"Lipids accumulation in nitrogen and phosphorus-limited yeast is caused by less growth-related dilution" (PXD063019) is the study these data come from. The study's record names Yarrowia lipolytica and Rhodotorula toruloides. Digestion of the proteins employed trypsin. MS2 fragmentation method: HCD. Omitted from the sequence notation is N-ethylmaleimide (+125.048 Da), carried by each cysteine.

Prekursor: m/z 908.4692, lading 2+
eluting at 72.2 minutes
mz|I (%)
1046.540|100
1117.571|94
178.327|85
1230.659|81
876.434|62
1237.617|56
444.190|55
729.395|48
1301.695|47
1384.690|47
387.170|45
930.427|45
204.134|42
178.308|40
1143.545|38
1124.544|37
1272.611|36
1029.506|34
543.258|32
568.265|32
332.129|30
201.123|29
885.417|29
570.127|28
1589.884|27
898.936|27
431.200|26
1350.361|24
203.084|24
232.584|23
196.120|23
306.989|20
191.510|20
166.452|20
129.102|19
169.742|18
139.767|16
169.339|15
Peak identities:
204.13 → y2
876.43 → y8
1046.54 → y10
1117.57 → y11
1230.66 → y12
1301.70 → y13
201.12 → b2
129.10 → y1-H2O
1029.51 → y10-NH3
Leading candidate: TVQDAALAGISDEDLLGK - very likely, 90%
PTMs: none
Molecular formula: C77H130N20O30
Precursor mass error: -1.3 ppm
Intensity explained: 34%
Protein: BY PROTMAP: gi|647399005|emb|CDR43369.1| RHTO0S08e00826g1_1 [Rhodosporidium toruloides] (FGENESH: predicted gene_5.290, A0A0K3CAW2)
Location: 61-78
Organism: Rhodotorula toruloides
Stretches of unproven order: T1-V2, Q3-A5, G9-I10, S11-L16, G17-K18